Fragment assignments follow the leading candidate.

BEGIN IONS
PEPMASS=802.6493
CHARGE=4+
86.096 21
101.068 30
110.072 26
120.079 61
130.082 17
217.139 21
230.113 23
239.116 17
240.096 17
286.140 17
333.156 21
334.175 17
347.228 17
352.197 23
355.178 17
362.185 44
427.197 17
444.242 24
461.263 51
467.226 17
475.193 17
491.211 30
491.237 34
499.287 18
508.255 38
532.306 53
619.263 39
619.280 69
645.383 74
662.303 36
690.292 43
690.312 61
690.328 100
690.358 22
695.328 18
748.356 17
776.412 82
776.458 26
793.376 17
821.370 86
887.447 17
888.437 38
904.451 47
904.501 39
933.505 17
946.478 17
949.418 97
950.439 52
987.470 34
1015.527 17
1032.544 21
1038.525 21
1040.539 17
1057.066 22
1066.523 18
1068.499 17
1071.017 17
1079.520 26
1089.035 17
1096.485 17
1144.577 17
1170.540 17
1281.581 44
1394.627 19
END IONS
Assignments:
690.328	b6
949.418	b8
821.370	b7
645.383	y6
619.280	b5
120.079	immonium F
532.306	y5
461.263	y4
1281.581	b11
362.185	b3
904.501	y8
987.470	b17++
1079.520	b19-H2O++
110.072	immonium H
444.242	y4-NH3
230.113	TQ internal
352.197	LTH internal
1032.544	y9
86.096	immonium L/I
333.156	QFG internal
1394.627	b12
467.226	THLD internal
347.228	y3
1015.527	y9-NH3
1096.485	b9
Ranked matches:
1. (pyro)-QLHEQAMQFGQLLTHLDTTQQMIANSLK (confidence 99%)
Formula: C139H223N39O44S2; Theoretical neutral mass: 3206.5853 Da; Precursor error: -5.3 ppm; Bonds covered: 15 of 27; Measured neutral mass: 3206.568 Da

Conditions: Species sampled: Homo sapiens. Recorded for this sample: material: induced pluripotent stem cells; strain: 32R1-P32. The digesting enzyme was trypsin. Measurements were performed with TripleTOF 5600 as the instrument.